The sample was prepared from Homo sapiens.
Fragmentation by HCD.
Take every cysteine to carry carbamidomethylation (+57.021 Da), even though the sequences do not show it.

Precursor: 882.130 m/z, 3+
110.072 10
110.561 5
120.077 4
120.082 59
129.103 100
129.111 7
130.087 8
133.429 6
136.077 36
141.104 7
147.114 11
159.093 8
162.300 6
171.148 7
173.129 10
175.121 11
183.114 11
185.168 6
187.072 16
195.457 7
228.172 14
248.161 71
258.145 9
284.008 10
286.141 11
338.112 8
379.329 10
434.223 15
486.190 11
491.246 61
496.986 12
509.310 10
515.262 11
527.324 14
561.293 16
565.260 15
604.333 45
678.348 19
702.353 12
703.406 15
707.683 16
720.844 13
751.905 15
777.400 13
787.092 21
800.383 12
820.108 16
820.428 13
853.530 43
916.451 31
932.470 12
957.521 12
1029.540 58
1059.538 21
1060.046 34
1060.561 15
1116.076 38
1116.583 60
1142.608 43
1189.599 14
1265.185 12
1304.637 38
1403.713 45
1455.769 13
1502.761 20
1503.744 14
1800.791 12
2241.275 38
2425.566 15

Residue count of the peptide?
23 residues.

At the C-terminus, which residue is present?
Residue: lysine (K).

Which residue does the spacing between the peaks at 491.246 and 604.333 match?
The residue mass of leucine or isoleucine (L/I) is 113.084, which matches the gap of 113.087.

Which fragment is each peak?
147.114: y1
248.161: y2
434.223: y4
491.246: y5
604.333: y6
703.406: y7
1060.561: y10
1189.599: y11
1304.637: y12
1403.713: y13
702.353: y13²⁺
1502.761: y14
916.451: b7
1029.540: b8
1142.608: b9
1455.769: b12
129.103: y1-H2O
130.087: y1-NH3

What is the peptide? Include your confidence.
LQRLEEM[Oxidation]LIVVDENDKVIGADTK
Chance of being right: 0.90